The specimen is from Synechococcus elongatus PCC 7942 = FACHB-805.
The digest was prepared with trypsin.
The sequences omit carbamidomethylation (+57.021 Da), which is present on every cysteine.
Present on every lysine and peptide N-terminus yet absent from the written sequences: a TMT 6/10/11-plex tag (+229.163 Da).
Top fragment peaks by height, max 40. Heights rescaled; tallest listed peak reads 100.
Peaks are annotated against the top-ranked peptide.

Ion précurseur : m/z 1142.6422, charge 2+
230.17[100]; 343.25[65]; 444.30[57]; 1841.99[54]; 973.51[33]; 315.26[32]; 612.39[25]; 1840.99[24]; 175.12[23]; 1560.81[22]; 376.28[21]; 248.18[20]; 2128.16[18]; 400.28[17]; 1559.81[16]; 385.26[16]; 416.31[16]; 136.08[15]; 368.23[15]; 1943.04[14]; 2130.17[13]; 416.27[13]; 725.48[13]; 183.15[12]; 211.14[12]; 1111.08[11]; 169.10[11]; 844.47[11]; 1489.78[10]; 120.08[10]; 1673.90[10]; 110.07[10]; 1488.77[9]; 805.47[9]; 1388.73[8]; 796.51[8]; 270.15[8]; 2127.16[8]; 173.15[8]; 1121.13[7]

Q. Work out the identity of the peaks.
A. 175.12 y1, 385.26 y3, 844.47 y7, 973.51 y8, 1488.77 y13, 1559.81 y14, 1840.99 y17, 343.25 b1, 444.30 b2, 612.39 b4, 725.48 b5, 796.51 b6, 368.23 y3-NH3, 315.26 a1, 416.31 a2, 169.10 int. PA, 183.15 int. PL-CO, 211.14 int. PL, 270.15 int. TPA, 230.17 tag ion, 1489.78 y13 M+1, 1560.81 y14 M+1

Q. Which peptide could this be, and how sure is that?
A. LTPAIATSVIDETMQVPLR
Confidence: almost certain, 98%

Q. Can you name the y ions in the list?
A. y1, y3, y7, y8, y13, y14 and y17.

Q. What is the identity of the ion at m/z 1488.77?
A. The signal at m/z 1488.77 corresponds to y13, namely the last 13 residues (TSVIDETMQVPLR), charge 1+.